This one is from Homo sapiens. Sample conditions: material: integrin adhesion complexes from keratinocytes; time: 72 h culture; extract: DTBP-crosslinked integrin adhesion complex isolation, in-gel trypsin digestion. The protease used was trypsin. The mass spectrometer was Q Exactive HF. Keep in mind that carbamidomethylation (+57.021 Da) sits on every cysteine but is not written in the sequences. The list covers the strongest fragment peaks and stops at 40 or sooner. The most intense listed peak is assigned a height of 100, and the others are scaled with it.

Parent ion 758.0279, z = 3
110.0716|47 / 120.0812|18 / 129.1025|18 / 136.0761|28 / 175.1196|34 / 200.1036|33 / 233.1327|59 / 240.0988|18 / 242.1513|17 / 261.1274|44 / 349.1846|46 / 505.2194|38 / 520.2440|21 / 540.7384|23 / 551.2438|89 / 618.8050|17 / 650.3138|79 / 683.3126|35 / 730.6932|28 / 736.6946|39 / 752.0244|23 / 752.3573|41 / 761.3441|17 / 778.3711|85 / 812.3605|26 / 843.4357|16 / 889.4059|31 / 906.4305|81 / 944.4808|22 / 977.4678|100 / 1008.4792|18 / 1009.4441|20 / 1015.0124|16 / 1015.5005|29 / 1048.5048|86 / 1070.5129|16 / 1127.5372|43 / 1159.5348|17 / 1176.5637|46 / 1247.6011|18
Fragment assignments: y1 +R at 175.1196, y8 at 1008.4792, b9 at 1070.5129, b10 +G at 1127.5372, y7-CH4SO at 843.4357, y8-CH4SO at 944.4808, precursor-CH4SO³⁺ at 736.6946, precursor-H2O³⁺ at 752.0244, precursor-NH3³⁺ at 752.3573, Imm-H at 110.0716
ID: [+27.9949]-TEELNREVAGHTEQLQM[+15.9949]SR - long shot; or T[+27.9949]EELNREVAGHTEQLQM[+15.9949]SR - long shot